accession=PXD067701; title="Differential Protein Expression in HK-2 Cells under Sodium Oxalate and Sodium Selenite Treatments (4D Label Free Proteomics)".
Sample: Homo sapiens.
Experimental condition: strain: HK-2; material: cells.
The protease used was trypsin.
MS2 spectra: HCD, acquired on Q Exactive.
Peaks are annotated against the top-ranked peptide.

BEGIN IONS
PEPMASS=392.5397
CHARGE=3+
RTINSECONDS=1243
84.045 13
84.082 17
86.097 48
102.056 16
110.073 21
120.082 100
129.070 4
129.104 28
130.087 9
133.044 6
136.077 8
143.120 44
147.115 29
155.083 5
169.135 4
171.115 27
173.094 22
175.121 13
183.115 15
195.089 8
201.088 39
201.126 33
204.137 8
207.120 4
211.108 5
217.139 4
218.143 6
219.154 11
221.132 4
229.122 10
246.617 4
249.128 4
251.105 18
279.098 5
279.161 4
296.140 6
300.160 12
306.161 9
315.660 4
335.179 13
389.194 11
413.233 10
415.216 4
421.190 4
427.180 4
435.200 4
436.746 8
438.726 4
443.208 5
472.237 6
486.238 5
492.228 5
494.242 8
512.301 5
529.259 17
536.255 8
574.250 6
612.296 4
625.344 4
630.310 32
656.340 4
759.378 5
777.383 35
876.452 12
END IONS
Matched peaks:
y1	147.115
y2	204.137
y3	335.179
y4	472.237
y5	529.259
y6	630.310
y6(2+)	315.660
y7	777.383
y7(2+)	389.194
y8	876.452
y8(2+)	438.726
b2	171.115
b3	300.160
y1-H2O	129.104
y1-NH3	130.087
y6-H2O	612.296
y7-H2O	759.378
y9-H2O(2+)	494.242
a2	143.120
internal-AE-CO	173.094
internal-GH	195.089
internal-AE	201.088
internal-EV-CO	201.126
internal-EV-H2O	211.108
internal-FT-CO	221.132
internal-EV	229.122
internal-FT	249.128
internal-TGH	296.140
internal-TGHM	427.180
internal-FTGH	443.208
immonium E-H2O	84.045
immonium K-NH3	84.082
immonium E	102.056
immonium H	110.073
immonium F	120.082
Best hit: VAEVFTGHMGK
P(correct): 99%
Chemical formula: C52H82N14O15S
Calculated monoisotopic mass: 1174.5805 Da
Mass error: +14.3 ppm
Species: Homo sapiens
Precursor neutral mass: 1174.597 Da
Order taken from the database: V1-A2